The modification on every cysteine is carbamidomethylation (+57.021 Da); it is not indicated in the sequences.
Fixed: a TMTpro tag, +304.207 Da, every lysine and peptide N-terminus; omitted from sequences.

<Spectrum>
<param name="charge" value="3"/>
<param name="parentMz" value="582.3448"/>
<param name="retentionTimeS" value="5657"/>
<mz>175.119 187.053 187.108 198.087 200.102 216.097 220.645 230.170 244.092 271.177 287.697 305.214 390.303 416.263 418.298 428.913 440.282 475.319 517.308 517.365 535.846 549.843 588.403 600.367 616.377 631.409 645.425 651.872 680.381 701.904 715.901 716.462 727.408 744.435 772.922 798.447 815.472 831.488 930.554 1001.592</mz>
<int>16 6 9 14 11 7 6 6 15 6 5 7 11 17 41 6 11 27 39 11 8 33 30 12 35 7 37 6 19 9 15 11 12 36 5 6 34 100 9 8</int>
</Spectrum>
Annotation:
y1: 175.12
y4: 416.26
y5: 517.31
y6: 616.38
y7: 744.44
y8: 815.47
b1: 418.30
b2: 475.32
b3: 588.40
b4: 645.43
b5: 716.46
b6: 831.49
b7: 930.55
b8: 1001.59
y2-NH3: 271.18
y7-NH3: 727.41
y8-NH3: 798.45
a1: 390.30
AQ internal: 200.10
GAD internal: 244.09
tag ion: 305.21
Peptide candidates:
  LGLGADVAQVTGALR: 99%
PTMs: only the fixed ones
Theoretical neutral mass: 1744.0168 Da
Mass error: -2.4 ppm
Intensity explained: 72%
Bonds covered: 12 of 14
Protein match: Matrix metalloproteinase-9 (MMP9, P14780)
Protein positions: 604-618
Protein's organism: Homo sapiens
Order taken from the database: G12-L14

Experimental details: The sample was prepared from Homo sapiens. Digest: trypsin. The instrument was Orbitrap Exploris 480, and the fragmentation method was HCD.